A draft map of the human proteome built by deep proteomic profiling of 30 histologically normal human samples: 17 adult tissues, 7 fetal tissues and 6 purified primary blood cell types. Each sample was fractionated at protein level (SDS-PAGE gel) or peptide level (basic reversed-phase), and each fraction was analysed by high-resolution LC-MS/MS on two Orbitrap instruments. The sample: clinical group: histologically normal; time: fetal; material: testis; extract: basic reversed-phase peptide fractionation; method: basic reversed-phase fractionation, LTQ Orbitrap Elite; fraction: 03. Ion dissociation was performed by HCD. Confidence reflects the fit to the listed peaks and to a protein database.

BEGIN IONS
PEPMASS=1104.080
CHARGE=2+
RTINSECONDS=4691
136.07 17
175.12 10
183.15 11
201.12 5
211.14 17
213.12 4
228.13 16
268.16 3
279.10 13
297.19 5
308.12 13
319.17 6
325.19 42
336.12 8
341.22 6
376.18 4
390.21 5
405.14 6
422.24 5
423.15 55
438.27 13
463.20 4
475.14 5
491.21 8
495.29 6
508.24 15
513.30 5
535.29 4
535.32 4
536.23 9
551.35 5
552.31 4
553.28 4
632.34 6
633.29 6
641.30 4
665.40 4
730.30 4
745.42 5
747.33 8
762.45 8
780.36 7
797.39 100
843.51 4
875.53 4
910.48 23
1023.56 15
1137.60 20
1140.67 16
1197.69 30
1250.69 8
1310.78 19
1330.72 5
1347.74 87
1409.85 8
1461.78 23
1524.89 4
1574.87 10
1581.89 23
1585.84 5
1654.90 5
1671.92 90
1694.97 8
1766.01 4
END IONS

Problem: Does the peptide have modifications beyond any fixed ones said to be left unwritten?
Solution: Negative.

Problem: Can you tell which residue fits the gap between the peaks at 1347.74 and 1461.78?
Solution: A residue mass of 114.04, that of asparagine (N), matches the observed gap of 114.04.

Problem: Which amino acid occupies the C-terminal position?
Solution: Arginine, written R.

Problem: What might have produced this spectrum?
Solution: SGYDIPLNPLNLIPFYAGSR [confident, 99%]

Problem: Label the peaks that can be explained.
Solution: 175.12 -> y1+ +R, 319.17 -> y3+ +GS, 390.21 -> y4+ +A, 553.28 -> y5+ +Y, 797.39 -> y7+ +PF, 910.48 -> y8+ +I, 1023.56 -> y9+ +L, 1137.60 -> y10+ +N, 1250.69 -> y11+ +L, 1347.74 -> y12+ +P, 1461.78 -> y13+ +N, 1574.87 -> y14+ +L, 1671.92 -> y15+ +P, 308.12 -> b3+ +SGY, 423.15 -> b4+ +D, 536.23 -> b5+ +I, 633.29 -> b6+ +P, 780.36 -> y7-NH3+, 1330.72 -> y12-NH3+, 405.14 -> b4-H2O+, 508.24 -> a5+, 183.15 -> internal IP-CO, 211.14 -> internal IP, 228.13 -> internal LN, 279.10 -> internal YD, 325.19 -> internal PLN, 336.12 -> internal GYD, 341.22 -> internal LNL, 422.24 -> internal PLNP, 438.27 -> internal IPLN, 551.35 -> internal PLNLI, 136.07 -> imm. Y